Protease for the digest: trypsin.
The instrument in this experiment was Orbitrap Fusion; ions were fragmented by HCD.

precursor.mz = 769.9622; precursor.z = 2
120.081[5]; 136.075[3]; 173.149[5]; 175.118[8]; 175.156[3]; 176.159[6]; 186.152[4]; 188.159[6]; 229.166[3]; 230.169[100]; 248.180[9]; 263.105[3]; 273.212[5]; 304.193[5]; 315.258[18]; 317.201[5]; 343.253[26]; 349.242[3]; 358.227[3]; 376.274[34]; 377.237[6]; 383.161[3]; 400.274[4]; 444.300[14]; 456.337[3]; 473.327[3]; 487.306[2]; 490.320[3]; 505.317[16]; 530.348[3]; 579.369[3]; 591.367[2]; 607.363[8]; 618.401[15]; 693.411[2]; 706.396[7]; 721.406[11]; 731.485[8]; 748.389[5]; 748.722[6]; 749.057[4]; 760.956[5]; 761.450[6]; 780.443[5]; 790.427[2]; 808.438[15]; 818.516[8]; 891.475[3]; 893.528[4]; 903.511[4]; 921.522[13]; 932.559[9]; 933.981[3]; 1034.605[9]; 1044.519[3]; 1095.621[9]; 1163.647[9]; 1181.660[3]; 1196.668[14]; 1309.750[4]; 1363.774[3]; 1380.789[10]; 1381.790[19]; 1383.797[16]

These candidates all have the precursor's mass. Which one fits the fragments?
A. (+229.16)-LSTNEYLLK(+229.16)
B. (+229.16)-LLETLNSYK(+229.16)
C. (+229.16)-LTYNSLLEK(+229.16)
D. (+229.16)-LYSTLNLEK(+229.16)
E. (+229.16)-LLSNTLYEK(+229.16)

C; (+229.16)-LTYNSLLEK(+229.16). How many b and y ions match? 4 for A, 5 for B, 16 for C, 8 for D and 7 for E.

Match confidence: confident
Marked peaks:
230.169  whole tag
376.274  y1+
343.253  b1+
315.258  a1+
505.317  y2+
618.401  y3+
808.438  b5+
444.300  b2+
1196.668  y8+
921.522  b6+
721.406  b4+
1034.605  b7+
932.559  y6+
1163.647  b8+
1095.621  y7+
818.516  y5+
607.363  b3+
731.485  y4+
761.450  precursor-NH3++
780.443  a5+
760.956  precursor-H2O++
893.528  a6+
903.511  b6-H2O+
136.075  immonium Y
579.369  a3+
790.427  b5-H2O+
693.411  a4+
487.306  y2-H2O+